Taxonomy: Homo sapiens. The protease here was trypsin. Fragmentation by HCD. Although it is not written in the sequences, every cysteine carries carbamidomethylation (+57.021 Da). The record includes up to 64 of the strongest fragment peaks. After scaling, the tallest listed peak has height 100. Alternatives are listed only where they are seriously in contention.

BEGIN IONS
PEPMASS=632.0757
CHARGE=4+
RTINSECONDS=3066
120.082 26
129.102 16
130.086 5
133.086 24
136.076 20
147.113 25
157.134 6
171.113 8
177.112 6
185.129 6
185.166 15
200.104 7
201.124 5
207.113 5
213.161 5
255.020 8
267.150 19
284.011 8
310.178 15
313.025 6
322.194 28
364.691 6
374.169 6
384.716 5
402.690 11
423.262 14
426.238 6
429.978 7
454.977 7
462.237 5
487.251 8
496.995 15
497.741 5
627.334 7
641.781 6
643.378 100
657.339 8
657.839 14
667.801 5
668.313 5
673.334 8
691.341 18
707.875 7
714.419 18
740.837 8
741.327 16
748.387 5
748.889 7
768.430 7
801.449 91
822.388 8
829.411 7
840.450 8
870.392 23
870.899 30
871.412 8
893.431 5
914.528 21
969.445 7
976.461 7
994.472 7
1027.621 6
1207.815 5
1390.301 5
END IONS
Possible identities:
* DKAFQTMATMSSAQLISAPSLQAK 90%
Monoisotopic mass: 2524.2665 Da | Precursor mass error: +2.8 ppm | Matched intensity: 56% | Bonds covered: 11 of 23 | Taxon: Homo sapiens | Observed mass: 2524.274 Da | Order taken from the database: D1-F4, Q5-T6, M10-Q14, P19-A23
Fragment ions: {"643.378": "y6", "801.449": "y8", "322.194": "y6++", "120.082": "Imm-F", "147.113": "y1", "914.528": "y9", "691.341": "b6", "714.419": "y7", "741.327": "b14-NH3++", "129.102": "y1-H2O", "402.690": "b7-H2O++", "673.334": "b6-H2O", "740.837": "b14-H2O++", "822.388": "b7", "994.472": "b9", "200.104": "internal AQ", "976.461": "b9-H2O", "426.238": "internal PSLQ", "1027.621": "y10", "374.169": "internal SSAQ", "641.781": "b12-NH3++", "893.431": "b8", "497.741": "b9++", "201.124": "y2-NH3", "462.237": "b4", "130.086": "y1-NH3"}